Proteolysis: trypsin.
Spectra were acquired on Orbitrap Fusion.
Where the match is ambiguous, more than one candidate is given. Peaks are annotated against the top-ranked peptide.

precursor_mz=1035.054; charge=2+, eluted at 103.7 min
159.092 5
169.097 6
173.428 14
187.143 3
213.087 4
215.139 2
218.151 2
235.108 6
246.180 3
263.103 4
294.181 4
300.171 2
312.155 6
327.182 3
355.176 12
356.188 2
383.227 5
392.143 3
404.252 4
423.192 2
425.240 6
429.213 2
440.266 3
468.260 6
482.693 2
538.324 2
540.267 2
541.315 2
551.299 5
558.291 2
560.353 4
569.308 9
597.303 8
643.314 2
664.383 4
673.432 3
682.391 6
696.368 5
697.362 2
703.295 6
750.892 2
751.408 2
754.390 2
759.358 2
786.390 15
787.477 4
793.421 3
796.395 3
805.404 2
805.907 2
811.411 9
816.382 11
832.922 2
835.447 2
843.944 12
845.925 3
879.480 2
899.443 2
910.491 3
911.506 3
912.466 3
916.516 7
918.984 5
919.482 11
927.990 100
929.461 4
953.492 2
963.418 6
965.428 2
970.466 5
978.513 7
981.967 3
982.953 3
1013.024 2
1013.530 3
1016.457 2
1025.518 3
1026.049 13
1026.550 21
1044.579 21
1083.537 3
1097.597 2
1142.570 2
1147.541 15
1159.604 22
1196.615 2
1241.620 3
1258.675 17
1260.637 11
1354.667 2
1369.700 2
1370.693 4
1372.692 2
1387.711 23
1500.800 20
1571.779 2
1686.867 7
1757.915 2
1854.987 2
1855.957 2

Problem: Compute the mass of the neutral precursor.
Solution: It is 2068.093 Da, since (m/z − 1.00728) × 2 gives that value.

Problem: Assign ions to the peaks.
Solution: 246.180 y2 +VK, 404.252 y4 +GT, 560.353 y5 +R, 673.432 y6 +L, 787.477 y7 +N, 916.516 y8 +E, 1044.579 y9 +Q, 1159.604 y10 +D, 1258.675 y11 +V, 1387.711 y12 +E, 1500.800 y13 +L, 750.892 y13++, 1686.867 y14 +W, 843.944 y14++, 1757.915 y15 +A, 1854.987 y16 +P, 927.990 y16++, 978.513 y17++ +T, 215.139 b2 +LT, 383.227 b4 +PA, 569.308 b5 +W, 682.391 b6 +L, 910.491 b8 +EV, 1025.518 b9 +D, 912.466 b16++, 1142.570 y10-NH3, 1369.700 y12-H2O, 1370.693 y12-NH3, 918.984 y16-H2O++, 919.482 y16-NH3++, 294.181 b3-H2O, 551.299 b5-H2O, 664.383 b6-H2O, 793.421 b7-H2O, 953.492 b17-NH3++, 187.143 a2, 541.315 a5, 1026.049 precursor-H2O++, 1026.550 precursor-NH3++, 169.097 internal-PA, 300.171 internal-WL, 355.176 internal-PAW, 429.213 internal-WLE, 468.260 internal-PAWL, 597.303 internal-PAWLE, 696.368 internal-PAWLEV, 159.092 Imm-W

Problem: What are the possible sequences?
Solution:
  LTPAWLEVDQENLRGTVK	confident